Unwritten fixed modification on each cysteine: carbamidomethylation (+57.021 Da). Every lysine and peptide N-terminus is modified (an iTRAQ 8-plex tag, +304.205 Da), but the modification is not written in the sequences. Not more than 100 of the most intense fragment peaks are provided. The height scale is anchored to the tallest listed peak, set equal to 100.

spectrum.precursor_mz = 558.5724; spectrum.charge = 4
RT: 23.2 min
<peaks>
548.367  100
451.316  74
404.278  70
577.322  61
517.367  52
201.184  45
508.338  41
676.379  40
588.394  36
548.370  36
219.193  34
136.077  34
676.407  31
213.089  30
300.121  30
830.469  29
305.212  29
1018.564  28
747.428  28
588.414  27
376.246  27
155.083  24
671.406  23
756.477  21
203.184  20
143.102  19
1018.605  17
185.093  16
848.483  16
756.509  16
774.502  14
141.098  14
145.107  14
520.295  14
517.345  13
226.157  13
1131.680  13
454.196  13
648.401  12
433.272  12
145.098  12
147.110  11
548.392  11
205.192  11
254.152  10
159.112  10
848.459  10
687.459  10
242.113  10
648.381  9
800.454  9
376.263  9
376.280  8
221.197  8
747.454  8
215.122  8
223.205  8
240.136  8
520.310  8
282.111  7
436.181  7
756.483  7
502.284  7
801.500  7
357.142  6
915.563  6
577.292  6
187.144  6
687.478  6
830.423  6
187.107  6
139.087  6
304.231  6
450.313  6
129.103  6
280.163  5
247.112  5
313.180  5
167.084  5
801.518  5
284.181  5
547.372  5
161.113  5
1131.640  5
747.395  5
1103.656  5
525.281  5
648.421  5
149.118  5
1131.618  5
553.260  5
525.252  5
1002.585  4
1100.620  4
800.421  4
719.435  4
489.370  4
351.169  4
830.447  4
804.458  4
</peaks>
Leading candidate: AGSGVATLGLPDSPGVPK
Reliability: very strong, 99%
Chemical formula: C85[13C]14H167N25[15N]2O30
Share of listed intensity explained: 25%
Bonds covered: 12 of 17
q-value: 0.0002
Taxon: Arachis hypogaea
Measured neutral mass: 2230.260 Da
Order taken from the database: V5-A6, L8-G9, D12-S13, P14-V16
Identified fragments: 451.316 (y1) | 548.370 (y2) | 801.518 (y5) | 502.284 (y7++) | 1100.620 (y8) | 376.246 (b1) | 433.272 (b2) | 520.310 (b3) | 577.322 (b4) | 747.428 (b6) | 848.483 (b7) | 1018.564 (b9) | 1131.680 (b10) | 830.469 (b7-H2O) | 719.435 (a6) | 242.113 (SPG internal) | 357.142 (DSPG internal) | 553.260 (PDSPGV internal) | 305.212 (tag ion)

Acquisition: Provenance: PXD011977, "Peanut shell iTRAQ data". Derived from Arachis hypogaea. Sample conditions: run type: fraction series; material: shell; extract: high-pH reversed-phase peptide fraction; itraq channels: mixed treatment conditions. The peptides come from proteins digested with trypsin. MS used: TripleTOF 5600.